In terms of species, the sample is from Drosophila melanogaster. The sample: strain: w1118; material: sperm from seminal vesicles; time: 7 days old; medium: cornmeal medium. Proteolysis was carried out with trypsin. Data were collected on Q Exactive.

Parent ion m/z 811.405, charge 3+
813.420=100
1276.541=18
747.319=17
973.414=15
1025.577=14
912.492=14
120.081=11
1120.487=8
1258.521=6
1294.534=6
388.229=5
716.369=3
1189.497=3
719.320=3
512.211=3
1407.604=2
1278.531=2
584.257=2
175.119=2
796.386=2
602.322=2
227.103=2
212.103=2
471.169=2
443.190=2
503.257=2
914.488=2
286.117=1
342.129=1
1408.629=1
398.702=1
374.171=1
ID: YPEDEIPEFSSILVPNVDNVR
ID confidence: 0.99
Alternative assignments: -
Mods: none
Chemical formula: C109H166N26O37
Calculated monoisotopic mass: 2431.1907 Da
Matched intensity: 93%
Organism: Drosophila melanogaster
Order taken from the database: Y1-I6, P7-E8, N19-V20
Ion assignments: y1 = 175.12, y3 = 388.23, y4 = 503.26, y5 = 602.32, y6 = 716.37, y7 = 813.42, y8 = 912.49, y9 = 1025.58, b6 = 747.32, b8 = 973.41, b9 = 1120.49, b11 = 1294.53, y7-NH3 = 796.39, y7-NH3^2 = 398.70, b10-H2O = 1189.50, b11-H2O = 1276.54, a6 = 719.32, int PN = 212.10, int PE = 227.10, int PED = 342.13, int PEF = 374.17, int NVDN = 443.19, int PEDE = 471.17, int PEDEI = 584.26, Imm-F = 120.08